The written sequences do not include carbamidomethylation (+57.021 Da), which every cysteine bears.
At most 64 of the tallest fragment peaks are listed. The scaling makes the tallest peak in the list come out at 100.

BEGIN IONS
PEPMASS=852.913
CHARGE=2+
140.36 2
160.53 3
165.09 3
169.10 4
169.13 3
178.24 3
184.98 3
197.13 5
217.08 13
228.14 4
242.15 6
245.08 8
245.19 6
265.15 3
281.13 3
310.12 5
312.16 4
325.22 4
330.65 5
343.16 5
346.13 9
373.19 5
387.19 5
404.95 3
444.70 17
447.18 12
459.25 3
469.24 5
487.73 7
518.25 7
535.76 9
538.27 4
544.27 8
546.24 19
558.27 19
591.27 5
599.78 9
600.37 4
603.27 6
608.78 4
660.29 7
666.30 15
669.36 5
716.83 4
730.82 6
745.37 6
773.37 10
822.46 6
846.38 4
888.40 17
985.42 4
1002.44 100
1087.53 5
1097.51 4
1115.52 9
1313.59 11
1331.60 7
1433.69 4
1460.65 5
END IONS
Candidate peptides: {"HGDHVGGIDNITDEIL": "99%"}
PTMs: none | Molecular formula: C72H113N21O27 | Calculated mass: 1703.8115 Da | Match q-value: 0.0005 | Protein's organism: Caenorhabditis elegans | Precursor neutral mass: 1703.811 Da
Fragment matches: 217.08 internal-TD; 228.14 internal-NI; 245.08 internal-DE; 245.19 y2; 310.12 b3; 343.16 internal-IDN; 346.13 internal-TDE; 387.19 b8^2; 444.70 b9^2; 447.18 b4; 518.25 a5; 546.24 b5; 558.27 b11^2; 599.78 b12-18^2; 603.27 b6; 608.78 b12^2; 660.29 b7; 666.30 b13^2; 730.82 b14^2; 745.37 a8; 773.37 b8; 888.40 b9; 985.42 b10-17; 1002.44 b10; 1087.53 a11; 1097.51 b11-18; 1115.52 b11; 1313.59 b13-18; 1331.60 b13; 1460.65 b14

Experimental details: The sample under study is from Caenorhabditis elegans. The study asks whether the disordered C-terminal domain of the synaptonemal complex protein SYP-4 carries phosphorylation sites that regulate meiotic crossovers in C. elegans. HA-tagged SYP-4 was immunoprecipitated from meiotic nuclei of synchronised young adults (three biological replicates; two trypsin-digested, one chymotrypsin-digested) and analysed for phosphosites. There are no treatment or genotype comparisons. Recorded for this sample: strain: syp-4::ha(ie29); gfp::cosa-1(meIs8); genotype: HA-tagged SYP-4, GFP-tagged COSA-1; material: meiotic nuclei from germline; time: young adult (48 hours after L1); medium: peptone-enriched nematode growth medium with E. coli OP50; treatment: bait: anti-HA antibody (SYP-4::HA); extract: anti-HA immunoprecipitation, in-gel digestion. Digestion was done with chymotrypsin.